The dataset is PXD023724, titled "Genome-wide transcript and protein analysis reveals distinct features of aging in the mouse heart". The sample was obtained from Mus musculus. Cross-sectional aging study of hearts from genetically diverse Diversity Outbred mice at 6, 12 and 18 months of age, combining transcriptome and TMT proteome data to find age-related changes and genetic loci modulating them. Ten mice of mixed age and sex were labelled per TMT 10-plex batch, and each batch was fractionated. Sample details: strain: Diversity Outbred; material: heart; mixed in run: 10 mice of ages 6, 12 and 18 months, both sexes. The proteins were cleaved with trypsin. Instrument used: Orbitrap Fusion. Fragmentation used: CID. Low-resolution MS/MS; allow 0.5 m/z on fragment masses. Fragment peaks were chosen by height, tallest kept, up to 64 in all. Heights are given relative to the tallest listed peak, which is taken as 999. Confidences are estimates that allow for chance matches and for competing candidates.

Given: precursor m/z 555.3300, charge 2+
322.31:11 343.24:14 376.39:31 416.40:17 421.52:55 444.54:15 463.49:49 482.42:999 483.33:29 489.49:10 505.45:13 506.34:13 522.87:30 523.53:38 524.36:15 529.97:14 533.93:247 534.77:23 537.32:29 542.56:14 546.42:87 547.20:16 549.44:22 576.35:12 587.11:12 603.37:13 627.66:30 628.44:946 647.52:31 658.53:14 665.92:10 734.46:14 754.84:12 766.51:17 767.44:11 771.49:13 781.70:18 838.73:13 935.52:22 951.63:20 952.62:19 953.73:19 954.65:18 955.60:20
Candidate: [TMT6plex]-SVPDPLPR
Posterior probability: 75%
Observed mass: 1108.645 Da
Assignments: y4 482.42, b4 628.44, precursor-H2O++ 546.42, y4 M+1 483.33, b7 935.52